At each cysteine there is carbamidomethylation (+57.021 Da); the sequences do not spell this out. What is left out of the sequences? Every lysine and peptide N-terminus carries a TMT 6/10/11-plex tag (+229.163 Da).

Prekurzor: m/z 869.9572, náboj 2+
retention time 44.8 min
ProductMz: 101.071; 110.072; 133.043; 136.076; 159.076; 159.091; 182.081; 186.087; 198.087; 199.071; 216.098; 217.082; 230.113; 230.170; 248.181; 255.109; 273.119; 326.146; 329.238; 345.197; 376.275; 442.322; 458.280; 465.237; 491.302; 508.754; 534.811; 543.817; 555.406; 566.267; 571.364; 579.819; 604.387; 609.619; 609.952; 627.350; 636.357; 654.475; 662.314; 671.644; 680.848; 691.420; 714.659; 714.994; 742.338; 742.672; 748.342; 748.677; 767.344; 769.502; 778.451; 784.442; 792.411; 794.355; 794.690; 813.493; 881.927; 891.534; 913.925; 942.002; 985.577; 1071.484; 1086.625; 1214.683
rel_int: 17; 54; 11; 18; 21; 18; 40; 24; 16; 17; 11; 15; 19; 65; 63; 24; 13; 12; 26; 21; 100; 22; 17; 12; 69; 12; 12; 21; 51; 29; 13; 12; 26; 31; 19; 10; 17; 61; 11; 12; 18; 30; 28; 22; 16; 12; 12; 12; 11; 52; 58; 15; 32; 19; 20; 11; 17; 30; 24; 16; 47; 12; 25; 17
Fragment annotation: 101.071 imm Q, 136.076 imm Y, 182.081 y1, 230.170 cleaved tag, 255.109 internal GQS-H2O, 273.119 internal GQS, 329.238 b1, 442.322 b2, 555.406 b3, 654.475 b4, 769.502 b5, 985.577 b7, 1086.625 b8, 1214.683 b9
Match: VLLVDTDTQGQSAY - 0.99
Elemental formula: C73[13C]4H124N17[15N]O27
Calculated mass: 1737.8988 Da
Error: +0.6 ppm
Cleavages seen: 9 of 13
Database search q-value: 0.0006
Neutral mass: 1737.900 Da
Termini: one end was not made by the enzyme

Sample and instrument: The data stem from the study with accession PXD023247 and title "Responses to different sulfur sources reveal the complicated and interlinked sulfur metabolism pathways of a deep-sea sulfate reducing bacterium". Derived from Oceanidesulfovibrio marinus. The sample was digested using trypsin. Acquired on Q Exactive Plus with HCD.